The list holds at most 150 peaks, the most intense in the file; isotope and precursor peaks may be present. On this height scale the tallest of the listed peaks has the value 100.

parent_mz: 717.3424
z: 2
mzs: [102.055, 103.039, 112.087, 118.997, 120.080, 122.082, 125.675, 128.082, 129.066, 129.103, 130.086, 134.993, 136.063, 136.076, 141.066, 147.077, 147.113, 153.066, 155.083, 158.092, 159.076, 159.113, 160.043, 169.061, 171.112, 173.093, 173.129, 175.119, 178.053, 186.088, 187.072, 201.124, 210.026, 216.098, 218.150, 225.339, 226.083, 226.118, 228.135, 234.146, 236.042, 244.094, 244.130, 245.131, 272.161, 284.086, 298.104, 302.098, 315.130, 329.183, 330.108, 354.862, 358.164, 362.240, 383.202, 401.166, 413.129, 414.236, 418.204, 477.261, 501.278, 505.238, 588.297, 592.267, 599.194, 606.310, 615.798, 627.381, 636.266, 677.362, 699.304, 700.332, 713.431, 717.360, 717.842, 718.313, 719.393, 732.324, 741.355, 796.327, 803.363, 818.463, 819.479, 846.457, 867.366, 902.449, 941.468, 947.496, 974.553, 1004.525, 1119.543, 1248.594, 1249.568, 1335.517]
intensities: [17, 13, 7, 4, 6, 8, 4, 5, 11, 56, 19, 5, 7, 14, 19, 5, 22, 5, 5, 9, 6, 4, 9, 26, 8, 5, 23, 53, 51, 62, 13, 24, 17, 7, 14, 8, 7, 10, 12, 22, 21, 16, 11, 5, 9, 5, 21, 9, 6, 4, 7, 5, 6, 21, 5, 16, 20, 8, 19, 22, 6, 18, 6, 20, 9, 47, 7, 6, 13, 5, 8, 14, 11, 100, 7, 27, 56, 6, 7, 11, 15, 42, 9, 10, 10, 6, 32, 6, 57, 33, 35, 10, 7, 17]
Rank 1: ANEDGEVIEDKSK
Confidence in the match: near certain
Share of listed intensity explained: 40%
Bonds covered: 11 of 12
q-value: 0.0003
Species: Saccharomyces cerevisiae
Order taken from the database: A1-N2
Ions assigned: y1 (147.113), y2 (234.146), y3 (362.240), y4 (477.261), y5 (606.310), y6 (719.393), y7 (818.463), y8 (947.496), y9 (1004.525), y10 (1119.543), y11 (1248.594), b2 (186.088), b3 (315.130), y1-18 (129.103), y1-17 (130.086), y5-18 (588.297), y11-18^2 (615.798), b2-17 (169.061), b3-17 (298.104), b4-17 (413.129), b6-17 (599.194), a2 (158.092), internal-EDG-18 (284.086), internal-EDG (302.098), internal-IED (358.164), internal-DGEV (401.166), imm E (102.055)

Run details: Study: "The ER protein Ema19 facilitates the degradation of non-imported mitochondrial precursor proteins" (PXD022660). The study's record names Chlamydomonas reinhardtii and Saccharomyces cerevisiae. Conditions of this sample: material: cell lysate; medium: full medium with 2% glucose; extract: GFP-Trap co-immunoprecipitation, on-bead tryptic digest. The protease used was trypsin. These spectra were measured on Q Exactive HF. Fragment peaks have been charge-reduced to 1+ wherever their charge could be determined.